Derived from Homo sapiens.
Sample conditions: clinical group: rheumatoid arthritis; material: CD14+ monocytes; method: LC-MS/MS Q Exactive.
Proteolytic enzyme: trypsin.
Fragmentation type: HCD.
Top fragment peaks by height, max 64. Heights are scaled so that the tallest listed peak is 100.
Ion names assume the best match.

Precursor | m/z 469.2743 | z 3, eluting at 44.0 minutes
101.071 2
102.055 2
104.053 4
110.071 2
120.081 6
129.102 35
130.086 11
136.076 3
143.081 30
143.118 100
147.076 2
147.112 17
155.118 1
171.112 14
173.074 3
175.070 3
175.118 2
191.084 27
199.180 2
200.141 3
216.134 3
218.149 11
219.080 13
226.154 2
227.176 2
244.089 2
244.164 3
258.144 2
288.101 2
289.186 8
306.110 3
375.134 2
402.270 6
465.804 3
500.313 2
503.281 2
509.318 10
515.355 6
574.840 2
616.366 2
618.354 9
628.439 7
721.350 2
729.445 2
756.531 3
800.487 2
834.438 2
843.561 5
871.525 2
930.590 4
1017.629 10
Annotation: [(104.053, "immonium M"), (129.102, "y1-18"), (130.086, "y1-17"), (143.081, "int AA"), (143.118, "a2"), (147.076, "int SS-28"), (147.112, "y1"), (171.112, "b2"), (175.070, "int SS"), (191.084, "int SM-28"), (199.180, "int LL-28"), (200.141, "y2-18"), (216.134, "int SK"), (218.149, "y2"), (219.080, "int SM"), (227.176, "int LL"), (258.144, "b3"), (288.101, "int SMS-18"), (289.186, "y3"), (306.110, "int SMS"), (402.270, "y4"), (465.804, "y9^2"), (500.313, "y10-18^2"), (509.318, "y10^2"), (515.355, "y5"), (574.840, "y11^2"), (618.354, "y12^2"), (628.439, "y6"), (756.531, "y7"), (843.561, "y8"), (930.590, "y9"), (1017.629, "y10")]
Call: GISMSSSKLLLAAK (firm)
Theoretical neutral mass: 1404.8010 Da
Precursor error: +0.0 ppm
Intensity explained: 89%
Source protein: Talin-1 (TLN1, Q9Y490)
Position in protein: 1307-1320
Protein's organism: Homo sapiens